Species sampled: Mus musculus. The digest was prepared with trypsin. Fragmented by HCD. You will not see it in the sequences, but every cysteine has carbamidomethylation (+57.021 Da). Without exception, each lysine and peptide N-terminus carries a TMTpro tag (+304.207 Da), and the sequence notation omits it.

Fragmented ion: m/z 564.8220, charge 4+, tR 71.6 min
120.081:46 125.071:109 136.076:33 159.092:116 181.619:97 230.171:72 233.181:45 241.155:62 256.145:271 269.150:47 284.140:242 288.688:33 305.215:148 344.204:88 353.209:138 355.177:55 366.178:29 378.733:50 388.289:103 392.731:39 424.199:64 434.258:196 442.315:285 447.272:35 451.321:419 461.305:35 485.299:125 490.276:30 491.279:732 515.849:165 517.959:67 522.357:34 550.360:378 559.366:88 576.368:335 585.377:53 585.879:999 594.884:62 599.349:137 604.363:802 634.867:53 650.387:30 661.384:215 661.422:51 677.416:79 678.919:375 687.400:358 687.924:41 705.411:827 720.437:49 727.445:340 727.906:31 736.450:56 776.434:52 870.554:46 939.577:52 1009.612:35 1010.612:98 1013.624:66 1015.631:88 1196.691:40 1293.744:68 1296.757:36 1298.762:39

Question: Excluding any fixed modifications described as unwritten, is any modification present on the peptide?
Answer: Reportable modification: yes; phosphorylation on S8.

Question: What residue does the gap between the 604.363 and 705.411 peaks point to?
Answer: The observed gap, 101.048, agrees with the residue mass of threonine (T), 101.048.

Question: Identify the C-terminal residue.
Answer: K (lysine).

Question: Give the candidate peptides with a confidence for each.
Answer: EGITPWAS(+79.97)FKK (0.99)

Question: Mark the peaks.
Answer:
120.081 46 Imm-F
125.071 109 unknown
136.076 33 unknown
159.092 116 Imm-W
181.619 97 unknown
230.171 72 unknown
233.181 45 unknown
241.155 62 unknown
256.145 271 internal PW-CO
269.150 47 unknown
284.140 242 internal PW
288.688 33 unknown
305.215 148 tag ion
344.204 88 unknown
353.209 138 unknown
355.177 55 internal PWA
366.178 29 unknown
378.733 50 unknown
388.289 103 unknown
392.731 39 unknown
424.199 64 unknown
434.258 196 b1
442.315 285 y2++
447.272 35 unknown
451.321 419 y1
461.305 35 unknown
485.299 125 unknown
490.276 30 unknown
491.279 732 b2
515.849 165 y3++
517.959 67 y7+++
522.357 34 unknown
550.360 378 y4-H3PO4++
559.366 88 unknown
576.368 335 a3
585.377 53 unknown
585.879 999 y5-H3PO4++
594.884 62 unknown
599.349 137 y4++
604.363 802 b3
634.867 53 y5++
650.387 30 unknown
661.384 215 unknown
661.422 51 unknown
677.416 79 a4
678.919 375 y6-H3PO4++
687.400 358 b4-H2O
687.924 41 unknown
705.411 827 b4
720.437 49 unknown
727.445 340 y7-H3PO4++
727.906 31 y6++
736.450 56 unknown
776.434 52 y7++
870.554 46 unknown
939.577 52 unknown
1009.612 35 unknown
1010.612 98 unknown
1013.624 66 unknown
1015.631 88 unknown
1196.691 40 unknown
1293.744 68 unknown
1296.757 36 unknown
1298.762 39 unknown

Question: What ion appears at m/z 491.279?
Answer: m/z 491.279 is due to b2, that is, the first 2 residues (EG), charge 1+.

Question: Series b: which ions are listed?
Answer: b1, b2, b3 and b4.

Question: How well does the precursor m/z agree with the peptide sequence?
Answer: +2.3 ppm, based on a calculated m/z of 564.8207.